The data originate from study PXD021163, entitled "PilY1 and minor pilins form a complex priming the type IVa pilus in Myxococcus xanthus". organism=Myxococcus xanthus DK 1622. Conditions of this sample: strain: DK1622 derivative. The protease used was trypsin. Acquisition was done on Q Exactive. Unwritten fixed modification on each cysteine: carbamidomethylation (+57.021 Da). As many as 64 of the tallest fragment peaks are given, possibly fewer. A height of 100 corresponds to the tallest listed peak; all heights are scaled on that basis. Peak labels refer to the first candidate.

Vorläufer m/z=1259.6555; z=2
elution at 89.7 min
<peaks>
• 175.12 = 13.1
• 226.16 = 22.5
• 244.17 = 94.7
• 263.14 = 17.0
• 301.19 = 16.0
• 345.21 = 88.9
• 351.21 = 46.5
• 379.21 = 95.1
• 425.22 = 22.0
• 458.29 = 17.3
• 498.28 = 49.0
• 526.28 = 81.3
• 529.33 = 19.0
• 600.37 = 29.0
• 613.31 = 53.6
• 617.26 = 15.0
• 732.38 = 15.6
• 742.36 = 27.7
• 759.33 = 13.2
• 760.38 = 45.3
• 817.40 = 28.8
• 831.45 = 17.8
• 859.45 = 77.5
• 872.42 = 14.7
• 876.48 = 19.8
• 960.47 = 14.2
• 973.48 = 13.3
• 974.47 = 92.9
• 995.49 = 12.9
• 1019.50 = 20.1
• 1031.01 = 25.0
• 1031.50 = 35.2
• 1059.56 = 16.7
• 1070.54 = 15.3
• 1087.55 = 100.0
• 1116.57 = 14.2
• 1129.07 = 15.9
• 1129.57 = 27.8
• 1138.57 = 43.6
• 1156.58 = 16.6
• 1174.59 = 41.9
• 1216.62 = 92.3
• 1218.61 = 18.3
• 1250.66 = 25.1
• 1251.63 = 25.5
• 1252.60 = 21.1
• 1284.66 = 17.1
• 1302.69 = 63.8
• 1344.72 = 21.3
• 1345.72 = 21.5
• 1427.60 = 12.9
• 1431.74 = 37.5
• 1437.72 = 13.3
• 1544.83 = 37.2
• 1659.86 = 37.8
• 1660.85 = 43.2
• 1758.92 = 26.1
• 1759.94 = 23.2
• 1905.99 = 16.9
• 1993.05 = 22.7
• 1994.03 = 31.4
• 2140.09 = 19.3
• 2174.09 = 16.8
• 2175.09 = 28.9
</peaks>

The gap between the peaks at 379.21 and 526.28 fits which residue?
Observed 147.07, residue mass 147.07, matched to phenylalanine (F).

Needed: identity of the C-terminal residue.
Lysine (K)

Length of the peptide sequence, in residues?
23 residues.

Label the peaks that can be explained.
ion	m/z
y2-H2O+	226.16
y2+	244.17
y3+	345.21
a4+	351.21
b4+	379.21
y4+	458.29
a5+	498.28
b5+	526.28
y5+	529.33
y6+	600.37
b6+	613.31
PENFE internal	617.26
a7+	732.38
b7-H2O+	742.36
b7+	760.38
a8+	831.45
b8+	859.45
y8+	876.48
b9+	974.47
b18++	995.49
b19++	1031.01
a10+	1059.56
y19++	1070.54
b10+	1087.55
b21-H2O++	1129.07
b21-NH3++	1129.57
b11-H2O+	1156.58
b11+	1174.59
y11+	1216.62
precursor-H2O++	1250.66
b12-H2O+	1284.66
b12+	1302.69
y12+	1344.72
y12+ 13C	1345.72
y13+	1431.74
y14+	1544.83
y15+	1659.86
y16+	1758.92
y17+	1905.99
y18+	1993.05
y19+	2140.09
b20+	2174.09
b20+ 13C	2175.09

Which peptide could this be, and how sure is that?
AGLHFSFVDLSKPENFEAAITPK
Confidence: 0.99

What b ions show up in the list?
b4, b5, b6, b7, b8, b9, b10, b11, b12, b18, b19 and b20.